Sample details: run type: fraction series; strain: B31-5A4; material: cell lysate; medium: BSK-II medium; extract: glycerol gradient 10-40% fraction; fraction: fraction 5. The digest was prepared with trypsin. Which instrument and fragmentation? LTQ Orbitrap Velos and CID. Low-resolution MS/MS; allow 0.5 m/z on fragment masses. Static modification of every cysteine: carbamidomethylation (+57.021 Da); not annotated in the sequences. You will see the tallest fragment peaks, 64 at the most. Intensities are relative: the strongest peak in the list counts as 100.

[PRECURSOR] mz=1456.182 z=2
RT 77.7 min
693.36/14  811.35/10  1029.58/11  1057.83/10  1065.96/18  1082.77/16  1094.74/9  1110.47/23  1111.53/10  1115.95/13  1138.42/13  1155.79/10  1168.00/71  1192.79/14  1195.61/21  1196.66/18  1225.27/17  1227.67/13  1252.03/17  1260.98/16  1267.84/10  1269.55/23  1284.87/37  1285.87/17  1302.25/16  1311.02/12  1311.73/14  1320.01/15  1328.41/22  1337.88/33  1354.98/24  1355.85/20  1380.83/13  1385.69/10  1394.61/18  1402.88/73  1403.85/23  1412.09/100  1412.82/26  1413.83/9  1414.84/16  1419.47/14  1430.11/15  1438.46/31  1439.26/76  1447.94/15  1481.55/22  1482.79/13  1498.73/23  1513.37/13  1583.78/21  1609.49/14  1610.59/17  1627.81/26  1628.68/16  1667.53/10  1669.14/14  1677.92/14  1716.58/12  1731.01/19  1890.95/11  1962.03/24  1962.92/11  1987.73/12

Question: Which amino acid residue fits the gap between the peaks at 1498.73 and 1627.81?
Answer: Observed 129.08, residue mass 129.04, matched to glutamate (E).

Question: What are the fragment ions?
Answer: 1227.67 is y12; 1284.87 is y13 +G; 1583.78 is y16 +AVE; 1731.01 is y17 +F; 1890.95 is y18 +C; 1962.03 is y19 +A; 1168.00 is y22^2+ +DKE; 1225.27 is y23^2+ +D; 693.36 is b6; 1328.41 is b11; 1498.73 is b13 +AV; 1627.81 is b14 +E; 1412.09 is b26^2+; 1267.84 is y13-NH3; 1481.55 is b13-NH3; 1610.59 is b14-NH3; 1402.88 is b26-H2O^2+; 1285.87 is y13 isotope; 1628.68 is b14 isotope; 1962.92 is y19 isotope

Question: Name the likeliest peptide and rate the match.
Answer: CCAADDKEACFAVEGPKLVVSTQTALA
Estimated confidence: very strong